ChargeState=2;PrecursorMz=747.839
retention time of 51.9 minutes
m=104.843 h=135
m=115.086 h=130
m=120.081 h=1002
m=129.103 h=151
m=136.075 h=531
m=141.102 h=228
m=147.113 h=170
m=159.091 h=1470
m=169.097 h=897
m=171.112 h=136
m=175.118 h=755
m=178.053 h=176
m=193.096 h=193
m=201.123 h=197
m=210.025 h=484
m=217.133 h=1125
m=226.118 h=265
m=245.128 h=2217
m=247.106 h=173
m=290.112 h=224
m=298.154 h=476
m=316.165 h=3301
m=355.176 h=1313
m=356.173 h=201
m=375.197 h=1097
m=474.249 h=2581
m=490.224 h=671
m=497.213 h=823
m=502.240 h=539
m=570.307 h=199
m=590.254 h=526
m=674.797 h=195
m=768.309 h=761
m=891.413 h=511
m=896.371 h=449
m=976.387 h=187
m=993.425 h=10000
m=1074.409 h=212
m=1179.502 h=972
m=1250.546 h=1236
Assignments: 175.118 is y1 +R, 375.197 is y3 +AE, 490.224 is y4 +D, 768.309 is y6 +YD, 896.371 is y7 +Q, 993.425 is y8 +P, 497.213 is y8^2, 1179.502 is y9 +W, 590.254 is y9^2, 1250.546 is y10 +A, 245.128 is b2 +FP, 316.165 is b3 +A, 502.240 is b4 +W, 298.154 is b3-H2O, 217.133 is a2, 474.249 is a4, 141.102 is internal PA-CO, 169.097 is internal PA, 226.118 is internal PQ, 355.176 is internal PAW, 120.081 is imm F, 136.075 is imm Y, 159.091 is imm W
Proposed peptide: FPAWPQYDDAER
Confidence: very high
Mods: none; Calculated mass: 1493.6575 Da; Matched intensity: 90%; Protein: 3-amino-5-hydroxybenzoate synthase (rifK, O52552); Position in protein: 9-20; Neutral mass: 1493.663 Da; Peptide ends: one end was not made by the enzyme; Residues whose order the peaks leave open: F1-P2, Y7-D8, A10-E11

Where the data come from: Source organism: Amycolatopsis mediterranei S699. Sample conditions: material: cells. Digested with trypsin. Acquisition instrument: Q Exactive.